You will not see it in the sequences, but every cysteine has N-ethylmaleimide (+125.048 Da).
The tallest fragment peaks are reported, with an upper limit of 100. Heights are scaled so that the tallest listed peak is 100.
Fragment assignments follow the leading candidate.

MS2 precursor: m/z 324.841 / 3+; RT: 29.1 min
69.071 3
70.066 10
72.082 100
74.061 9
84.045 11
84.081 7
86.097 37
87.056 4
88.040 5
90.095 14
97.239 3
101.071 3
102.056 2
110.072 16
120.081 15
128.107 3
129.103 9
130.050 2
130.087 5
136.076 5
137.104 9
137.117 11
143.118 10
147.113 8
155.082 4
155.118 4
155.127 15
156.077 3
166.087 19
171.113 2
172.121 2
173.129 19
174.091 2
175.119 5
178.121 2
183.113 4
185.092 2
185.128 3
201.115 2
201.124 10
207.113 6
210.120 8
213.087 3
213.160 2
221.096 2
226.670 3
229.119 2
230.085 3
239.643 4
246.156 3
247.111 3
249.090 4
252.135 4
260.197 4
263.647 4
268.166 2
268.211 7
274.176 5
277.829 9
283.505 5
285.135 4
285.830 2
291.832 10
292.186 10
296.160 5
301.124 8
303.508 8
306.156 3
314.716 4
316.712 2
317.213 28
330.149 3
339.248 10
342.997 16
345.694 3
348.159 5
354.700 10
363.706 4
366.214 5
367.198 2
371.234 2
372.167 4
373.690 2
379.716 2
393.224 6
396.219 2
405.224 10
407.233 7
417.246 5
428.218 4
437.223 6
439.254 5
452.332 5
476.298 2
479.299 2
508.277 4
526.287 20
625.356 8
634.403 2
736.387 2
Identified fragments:
| m/z | ion |
|---|---|
| 72.08 | immonium V |
| 526.29 | y4 |
| 110.07 | immonium H |
| 155.13 | y1 |
| 120.08 | immonium F |
| 137.12 | y1-H2O |
| 405.22 | y7-CH4SO^2+ |
| 292.19 | y2 |
| 354.70 | y6-H2O^2+ |
| 74.06 | immonium T |
| 303.51 | p-CH4SO^3+ |
| 625.36 | y5 |
| 437.22 | y7^2+ |
| 274.18 | y2-H2O |
| 439.25 | y3 |
| 348.16 | b3 |
| 428.22 | y7-H2O^2+ |
| 372.17 | int. SFH |
| 508.28 | y4-H2O |
| 363.71 | y6^2+ |
| 263.65 | y4^2+ |
| 183.11 | b2-CH4SO |
| 247.11 | b2 |
| 330.15 | b3-H2O |
Best match: VM(ox)TVSFHK(+8)
Estimated probability: 0.99
Explained intensity: 39% | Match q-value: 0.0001 | Measured neutral mass: 971.501 Da | Residues the ladder does not order: none

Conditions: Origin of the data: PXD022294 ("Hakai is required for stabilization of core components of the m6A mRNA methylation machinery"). Organism(s): Drosophila melanogaster. Recorded for this sample: strain: S2R+; material: cells; silac mix: Hakai knockdown (heavy) vs lacZ control knockdown (light), forward. Proteins were cut into peptides with trypsin. The mass spectrometer used was Q Exactive Plus, with HCD as the fragmentation method.